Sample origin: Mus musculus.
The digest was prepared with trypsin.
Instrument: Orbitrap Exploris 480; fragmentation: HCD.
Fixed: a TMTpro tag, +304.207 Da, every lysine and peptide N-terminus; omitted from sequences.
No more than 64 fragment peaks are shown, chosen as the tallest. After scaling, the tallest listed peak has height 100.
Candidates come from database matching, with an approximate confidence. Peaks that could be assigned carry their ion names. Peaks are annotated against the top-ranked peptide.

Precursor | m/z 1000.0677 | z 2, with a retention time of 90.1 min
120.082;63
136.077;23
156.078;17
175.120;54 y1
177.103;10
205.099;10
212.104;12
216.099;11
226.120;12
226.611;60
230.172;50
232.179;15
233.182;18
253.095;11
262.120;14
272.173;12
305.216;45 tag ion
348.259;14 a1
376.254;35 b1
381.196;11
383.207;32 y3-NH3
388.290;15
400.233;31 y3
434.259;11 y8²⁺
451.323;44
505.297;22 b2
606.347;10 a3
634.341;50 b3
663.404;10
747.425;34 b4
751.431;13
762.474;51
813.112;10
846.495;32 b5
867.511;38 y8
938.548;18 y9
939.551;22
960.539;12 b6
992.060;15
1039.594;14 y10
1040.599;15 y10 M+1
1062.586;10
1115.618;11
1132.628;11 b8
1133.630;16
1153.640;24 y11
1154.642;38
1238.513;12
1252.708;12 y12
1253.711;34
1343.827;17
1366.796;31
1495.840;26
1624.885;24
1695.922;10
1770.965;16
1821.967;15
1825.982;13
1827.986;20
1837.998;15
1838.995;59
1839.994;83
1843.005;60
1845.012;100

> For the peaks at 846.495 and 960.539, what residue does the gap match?
Delta = 114.044; match: asparagine (N) (residue mass 114.043).

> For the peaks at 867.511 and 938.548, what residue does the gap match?
The gap is 71.037, which matches alanine (A), residue mass 71.037.

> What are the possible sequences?
AEELVNTAPLTGVPQR
Confidence in the match: 0.99